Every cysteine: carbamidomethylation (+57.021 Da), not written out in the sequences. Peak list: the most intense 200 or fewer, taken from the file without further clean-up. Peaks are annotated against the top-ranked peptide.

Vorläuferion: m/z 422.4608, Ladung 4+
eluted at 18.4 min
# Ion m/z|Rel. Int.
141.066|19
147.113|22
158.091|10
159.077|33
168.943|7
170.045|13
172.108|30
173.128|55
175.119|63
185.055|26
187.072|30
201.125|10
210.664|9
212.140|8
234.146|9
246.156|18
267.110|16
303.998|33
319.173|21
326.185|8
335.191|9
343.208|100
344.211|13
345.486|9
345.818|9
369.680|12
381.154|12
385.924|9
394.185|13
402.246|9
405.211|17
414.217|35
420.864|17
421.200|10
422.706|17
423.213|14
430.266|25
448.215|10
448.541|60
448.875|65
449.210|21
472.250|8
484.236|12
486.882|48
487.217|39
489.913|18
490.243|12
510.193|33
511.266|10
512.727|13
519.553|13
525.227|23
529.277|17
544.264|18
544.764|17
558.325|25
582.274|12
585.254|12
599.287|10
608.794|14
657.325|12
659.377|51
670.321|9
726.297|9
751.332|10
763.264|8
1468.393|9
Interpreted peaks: 175.119 y1 +R | 246.156 y2 +A | 343.208 y3 +P | 172.108 y3²⁺ | 472.250 y4 +E | 529.277 y5 +G | 381.154 b3 +DQH | 510.193 b4 +E | 544.264 b10²⁺ | 448.875 b13³⁺ +AGE | 158.091 y1-NH3 | 326.185 y3-NH3 | 511.266 y5-H2O | 599.287 b12-H2O²⁺ | 344.211 y3 13C | 449.210 b13³⁺ 13C | 544.764 b10²⁺ 13C
Candidate: DQHEPSKPPAAGEPAR - firm, 99%
Mods: none
Chemical formula: C71H111N23O25
Calculated mass: 1685.8121 Da
Precursor error: +1.2 ppm
Bonds covered: 8 of 15
Protein match: Coiled-coil domain-containing protein 86 (CCDC86, Q2TBX7)
Protein positions: 186-201
Taxon: Bos taurus

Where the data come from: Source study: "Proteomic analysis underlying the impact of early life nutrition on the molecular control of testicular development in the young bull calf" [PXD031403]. The sample was taken from Bos taurus. Recorded for this sample: material: testes parenchyma. The protease here was trypsin. Run on Q Exactive, fragmented with HCD.